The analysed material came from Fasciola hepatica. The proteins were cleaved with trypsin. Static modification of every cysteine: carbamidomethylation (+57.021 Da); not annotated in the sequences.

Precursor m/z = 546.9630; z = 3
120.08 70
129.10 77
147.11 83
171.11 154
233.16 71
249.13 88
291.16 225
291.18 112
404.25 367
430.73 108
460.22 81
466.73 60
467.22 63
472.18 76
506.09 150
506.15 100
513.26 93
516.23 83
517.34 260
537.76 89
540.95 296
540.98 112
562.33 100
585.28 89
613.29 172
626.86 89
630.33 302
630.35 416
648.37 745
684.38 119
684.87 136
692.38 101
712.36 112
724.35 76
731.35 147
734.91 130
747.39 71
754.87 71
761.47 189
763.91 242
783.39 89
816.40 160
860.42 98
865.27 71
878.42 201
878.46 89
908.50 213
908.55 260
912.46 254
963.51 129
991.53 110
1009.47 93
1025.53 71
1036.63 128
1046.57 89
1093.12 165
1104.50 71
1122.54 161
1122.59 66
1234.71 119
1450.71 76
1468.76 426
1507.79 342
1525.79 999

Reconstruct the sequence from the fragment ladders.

Precursor m/z 546.9630, charge 3+, neutral mass 1637.867 Da.

y ions read from the C-terminal end; the starting point is water plus a proton (19.018):
y1 147.11: +128.09 = K
y3 291.16: +144.05 = a gap that fits G + S (order open)
y4 404.25: +113.09 = L/I
y5 517.34: +113.09 = L/I
y6 648.37: +131.03 = M
y7 761.47: +113.10 = L/I
y9 1036.63: +275.16 = a gap that fits F + K (order open)
y? 1468.76: +432.13 = residues left unassigned
y? 1525.79: +57.03 = G
Subtracting the last y ion from MH+: 113.08 = L/I

b ladder, read from the N-terminal end, beginning with a proton (1.007):
b2 171.11: +170.10 = a gap that fits A + V, or G + L/I (order open)
b? 516.23: +345.12 = residues left unassigned
b? 731.35: +215.12 = a gap that fits K + S (order open)
b? 878.42: +147.07 = F
b? 1122.54: +244.12 = a gap that fits F + P, or L/I + M (order open)

Joining the ladders at b 516.23 and y 1036.63: 87.02 = S
Joining the ladders at b 731.35 and y 1036.63: 128.10 = K

From these steps alone: LG[345.12]SKFLMLL[144.05]K. Leu and Ile weigh the same, so both are written L.

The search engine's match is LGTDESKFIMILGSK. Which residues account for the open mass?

345.12 = TDE (calculated 345.117)
144.05 = GS (calculated 144.053)
The whole peptide comes to 1637.870 Da, against 1637.867 measured.

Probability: 0.99
Assigned peaks: 147.11 -> y1, 291.16 -> y3, 404.25 -> y4, 517.34 -> y5, 648.37 -> y6, 761.47 -> y7, 1036.63 -> y9, 562.33 -> y10^2, 1468.76 -> y13, 1525.79 -> y14, 171.11 -> b2, 516.23 -> b5, 731.35 -> b7, 878.42 -> b8, 991.53 -> b9, 1122.54 -> b10, 129.10 -> y1-H2O, 1507.79 -> y14-H2O, 754.87 -> y14-NH3^2, 860.42 -> b8-H2O, 963.51 -> a9, 540.95 -> p-H2O^3, 120.08 -> immonium F